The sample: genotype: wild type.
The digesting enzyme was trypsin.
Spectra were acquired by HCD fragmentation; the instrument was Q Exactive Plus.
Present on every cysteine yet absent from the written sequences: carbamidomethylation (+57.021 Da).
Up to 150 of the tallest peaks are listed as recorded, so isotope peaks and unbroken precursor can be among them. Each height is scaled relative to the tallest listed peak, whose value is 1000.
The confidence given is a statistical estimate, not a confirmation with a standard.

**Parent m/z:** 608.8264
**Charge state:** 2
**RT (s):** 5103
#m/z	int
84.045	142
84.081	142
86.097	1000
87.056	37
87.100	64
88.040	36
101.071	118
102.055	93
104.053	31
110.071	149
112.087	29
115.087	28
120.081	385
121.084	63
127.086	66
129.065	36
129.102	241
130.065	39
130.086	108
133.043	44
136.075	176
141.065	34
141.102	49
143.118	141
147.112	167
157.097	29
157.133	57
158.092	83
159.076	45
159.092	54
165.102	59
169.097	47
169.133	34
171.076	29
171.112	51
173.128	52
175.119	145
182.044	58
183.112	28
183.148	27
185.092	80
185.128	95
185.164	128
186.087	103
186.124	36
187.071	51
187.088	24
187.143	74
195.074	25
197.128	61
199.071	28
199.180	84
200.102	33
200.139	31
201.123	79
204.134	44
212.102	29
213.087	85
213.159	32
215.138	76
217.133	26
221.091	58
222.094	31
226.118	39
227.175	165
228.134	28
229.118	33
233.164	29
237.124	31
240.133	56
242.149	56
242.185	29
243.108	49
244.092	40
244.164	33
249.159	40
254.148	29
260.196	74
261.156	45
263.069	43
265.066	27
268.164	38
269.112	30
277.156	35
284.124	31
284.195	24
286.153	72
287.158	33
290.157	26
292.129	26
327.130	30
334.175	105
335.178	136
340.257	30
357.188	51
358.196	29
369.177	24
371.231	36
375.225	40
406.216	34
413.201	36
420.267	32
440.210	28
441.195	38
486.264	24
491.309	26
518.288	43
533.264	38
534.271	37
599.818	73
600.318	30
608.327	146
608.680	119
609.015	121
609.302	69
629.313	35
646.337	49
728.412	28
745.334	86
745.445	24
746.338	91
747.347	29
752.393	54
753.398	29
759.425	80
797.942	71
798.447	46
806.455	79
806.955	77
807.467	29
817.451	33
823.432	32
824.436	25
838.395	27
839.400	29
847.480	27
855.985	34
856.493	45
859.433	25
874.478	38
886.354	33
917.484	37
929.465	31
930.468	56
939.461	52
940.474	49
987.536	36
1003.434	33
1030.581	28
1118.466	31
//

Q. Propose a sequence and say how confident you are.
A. QTDLLQEELK
P(correct): 0.99

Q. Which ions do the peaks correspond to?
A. y1 at 147.112, y2 at 260.196, y4 at 518.288, y5 at 646.337, y6 at 759.425, y8 at 987.536, y1-H2O at 129.102, y1-NH3 at 130.086, y2-H2O at 242.185, y3-H2O at 371.231, y5-NH3 at 629.313, b2-H2O at 212.102, b2-NH3 at 213.087, b3-H2O at 327.130, b4-H2O at 440.210, b4-NH3 at 441.195, a1 at 101.071, parent-H2O^2 at 599.818, E-H2O immonium at 84.045, K-NH3 immonium at 84.081, L/I immonium at 86.097, D immonium at 88.040, E immonium at 102.055, L/I immonium+i at 87.100, parent-H2O^2+i at 600.318

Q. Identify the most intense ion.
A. You are looking at L/I immonium at m/z 86.097, which corresponds to the immonium ion of leucine or isoleucine.